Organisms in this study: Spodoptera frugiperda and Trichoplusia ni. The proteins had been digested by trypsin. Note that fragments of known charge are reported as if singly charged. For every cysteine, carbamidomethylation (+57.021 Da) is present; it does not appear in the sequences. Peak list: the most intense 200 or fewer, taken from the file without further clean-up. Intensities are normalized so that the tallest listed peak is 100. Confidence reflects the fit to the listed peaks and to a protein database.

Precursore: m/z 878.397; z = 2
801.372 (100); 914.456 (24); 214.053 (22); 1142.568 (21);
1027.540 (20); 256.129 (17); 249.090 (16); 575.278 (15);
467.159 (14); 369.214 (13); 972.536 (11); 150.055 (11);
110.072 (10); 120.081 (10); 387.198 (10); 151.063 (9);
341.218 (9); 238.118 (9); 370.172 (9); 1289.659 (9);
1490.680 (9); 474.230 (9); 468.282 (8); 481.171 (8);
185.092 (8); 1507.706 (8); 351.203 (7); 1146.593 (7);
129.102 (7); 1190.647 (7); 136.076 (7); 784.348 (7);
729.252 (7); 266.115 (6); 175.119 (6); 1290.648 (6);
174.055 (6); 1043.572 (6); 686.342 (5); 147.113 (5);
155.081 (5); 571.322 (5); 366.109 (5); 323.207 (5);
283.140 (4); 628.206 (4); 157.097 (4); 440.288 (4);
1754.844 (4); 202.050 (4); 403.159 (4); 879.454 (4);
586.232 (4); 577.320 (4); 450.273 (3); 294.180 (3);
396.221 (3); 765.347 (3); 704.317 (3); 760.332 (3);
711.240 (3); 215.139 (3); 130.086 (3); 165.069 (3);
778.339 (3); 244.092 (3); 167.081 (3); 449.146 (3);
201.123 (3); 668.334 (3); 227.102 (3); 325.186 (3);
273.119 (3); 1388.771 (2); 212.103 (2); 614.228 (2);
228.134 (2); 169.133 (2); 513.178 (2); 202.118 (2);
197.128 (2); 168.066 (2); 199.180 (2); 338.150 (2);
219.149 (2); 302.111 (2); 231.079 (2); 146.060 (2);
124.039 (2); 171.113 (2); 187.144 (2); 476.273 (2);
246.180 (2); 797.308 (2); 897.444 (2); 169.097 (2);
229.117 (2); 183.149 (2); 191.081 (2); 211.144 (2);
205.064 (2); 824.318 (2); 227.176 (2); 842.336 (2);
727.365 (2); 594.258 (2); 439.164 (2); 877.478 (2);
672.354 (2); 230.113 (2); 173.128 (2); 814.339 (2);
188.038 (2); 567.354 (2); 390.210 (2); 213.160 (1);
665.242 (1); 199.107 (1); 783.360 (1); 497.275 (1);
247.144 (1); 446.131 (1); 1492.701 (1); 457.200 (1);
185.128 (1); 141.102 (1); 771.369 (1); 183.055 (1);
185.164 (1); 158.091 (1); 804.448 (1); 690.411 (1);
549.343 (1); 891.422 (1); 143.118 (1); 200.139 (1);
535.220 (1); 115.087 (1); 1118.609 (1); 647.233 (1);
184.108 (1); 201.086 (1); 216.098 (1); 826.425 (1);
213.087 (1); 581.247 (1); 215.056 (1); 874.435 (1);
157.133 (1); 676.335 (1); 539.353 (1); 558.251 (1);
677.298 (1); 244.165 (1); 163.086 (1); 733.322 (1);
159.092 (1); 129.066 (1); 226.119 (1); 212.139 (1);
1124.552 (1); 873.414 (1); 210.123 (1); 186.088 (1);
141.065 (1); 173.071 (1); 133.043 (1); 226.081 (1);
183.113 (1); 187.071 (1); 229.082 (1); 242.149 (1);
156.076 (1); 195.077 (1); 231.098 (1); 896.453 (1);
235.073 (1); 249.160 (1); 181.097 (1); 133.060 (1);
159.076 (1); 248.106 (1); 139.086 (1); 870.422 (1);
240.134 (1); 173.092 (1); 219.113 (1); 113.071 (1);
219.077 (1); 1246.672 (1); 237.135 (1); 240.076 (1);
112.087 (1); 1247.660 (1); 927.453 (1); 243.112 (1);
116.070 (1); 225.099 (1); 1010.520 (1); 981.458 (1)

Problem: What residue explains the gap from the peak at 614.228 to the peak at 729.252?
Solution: The step is 115.024; aspartate (D) has residue mass 115.027 and matches it.

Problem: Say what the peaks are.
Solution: 387.198 y3 | 474.230 y4 | 575.278 y5 | 704.317 y6 | 801.372 y7 | 914.456 y8 | 1027.540 y9 | 1142.568 y10 | 1507.706 y12 | 249.090 b2 | 467.159 b3 | 614.228 b4 | 729.252 b5 | 842.336 b6 | 273.119 y2-NH3 | 370.172 y3-NH3 | 457.200 y4-NH3 | 558.251 y5-NH3 | 783.360 y7-H2O | 784.348 y7-NH3 | 896.453 y8-H2O | 1010.520 y9-NH3 | 1124.552 y10-H2O | 1490.680 y12-NH3 | 185.092 b2-CH4SO | 231.079 b2-H2O | 403.159 b3-CH4SO | 449.146 b3-H2O | 711.240 b5-H2O | 778.339 b6-CH4SO | 891.422 b7-CH4SO | 439.164 a3 | 586.232 a4 | 814.339 a6 | 183.149 int LP-CO | 199.107 int PE-CO | 199.180 int LL-CO | 201.123 int DL-CO | 211.144 int LP | 213.087 int ET-H2O | 227.102 int PE | 227.176 int LL | 229.117 int DL | 231.098 int ET | 366.109 int M[Oxidation]W[Dioxidation] | 481.171 int W[Dioxidation]FD | 513.178 int M[Oxidation]W[Dioxidation]F | 594.258 int W[Dioxidation]FDL | 628.206 int M[Oxidation]W[Dioxidation]FD | 668.334 int PETSPR | 112.087 immonium R-NH3 | 120.081 immonium F | 159.092 immonium W

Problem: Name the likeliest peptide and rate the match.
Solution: TM[Oxidation]W[Dioxidation]FDLLPETSPRD - 90%

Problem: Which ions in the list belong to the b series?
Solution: b2, b3, b4, b5 and b6.

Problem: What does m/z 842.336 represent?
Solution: m/z 842.336: b6, the first 6 residues (TMWFDL), charge 1+.

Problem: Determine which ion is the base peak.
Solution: You are looking at y7 at m/z 801.372, which corresponds to the last 7 residues (PETSPRD), charge 1+.

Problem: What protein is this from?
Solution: Extended synaptotagmin-1 isoform X1 (LOC118262409, A0A9R0EFH1, Spodoptera frugiperda), residues 809 to 822.